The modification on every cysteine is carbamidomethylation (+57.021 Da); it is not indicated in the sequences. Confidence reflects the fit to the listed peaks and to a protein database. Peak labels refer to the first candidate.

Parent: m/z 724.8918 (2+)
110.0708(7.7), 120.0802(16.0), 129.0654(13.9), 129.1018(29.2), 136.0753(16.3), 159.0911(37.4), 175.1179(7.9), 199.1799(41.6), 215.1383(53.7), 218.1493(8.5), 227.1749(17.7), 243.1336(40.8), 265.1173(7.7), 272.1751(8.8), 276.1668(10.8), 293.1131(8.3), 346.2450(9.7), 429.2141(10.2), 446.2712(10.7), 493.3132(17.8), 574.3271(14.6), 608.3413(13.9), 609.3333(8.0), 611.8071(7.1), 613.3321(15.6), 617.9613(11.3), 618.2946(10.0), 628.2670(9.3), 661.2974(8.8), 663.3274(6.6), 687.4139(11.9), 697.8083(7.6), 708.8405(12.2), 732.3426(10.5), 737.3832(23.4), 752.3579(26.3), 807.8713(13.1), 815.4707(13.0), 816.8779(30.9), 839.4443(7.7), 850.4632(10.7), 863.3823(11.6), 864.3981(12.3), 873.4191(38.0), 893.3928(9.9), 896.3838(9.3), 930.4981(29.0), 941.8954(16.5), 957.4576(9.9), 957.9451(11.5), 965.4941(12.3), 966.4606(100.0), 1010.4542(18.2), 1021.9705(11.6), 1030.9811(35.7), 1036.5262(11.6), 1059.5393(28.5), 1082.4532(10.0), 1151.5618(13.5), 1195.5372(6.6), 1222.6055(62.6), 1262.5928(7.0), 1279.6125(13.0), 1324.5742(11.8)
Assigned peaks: 175.1179 is y1 +R; 276.1668 is y2 +T; 446.2712 is y4 +AV; 574.3271 is y5 +Q; 687.4139 is y6 +L; 815.4707 is y7 +Q; 930.4981 is y8 +D; 1059.5393 is y9 +E; 1222.6055 is y10 +Y; 611.8071 is y10^2; 227.1749 is b2 +LI; 199.1799 is a2; 136.0753 is immonium Y
First choice: LIYEDQLQAVTR, 99%
Mods: none | Formula: C64H105N17O21 | Calculated mass: 1447.7671 Da | Error: +1.3 ppm | Stretches of unproven order: A9-V10
Probable second peptide in the scan: IEWLESHQDADIEDFKAK [z=3] - 218.1493 is y2; 243.1336 is b2; 346.2450 is y3; 429.2141 is b3; 493.3132 is y4; 608.3413 is y5; 737.3832 is y6; 850.4632 is y7; 965.4941 is y8; 1036.5262 is y9; 1151.5618 is y10; 1279.6125 is y11; 1324.5742 is b11

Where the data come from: Protease: trypsin. Instrument: LTQ Orbitrap (fragmentation by HCD).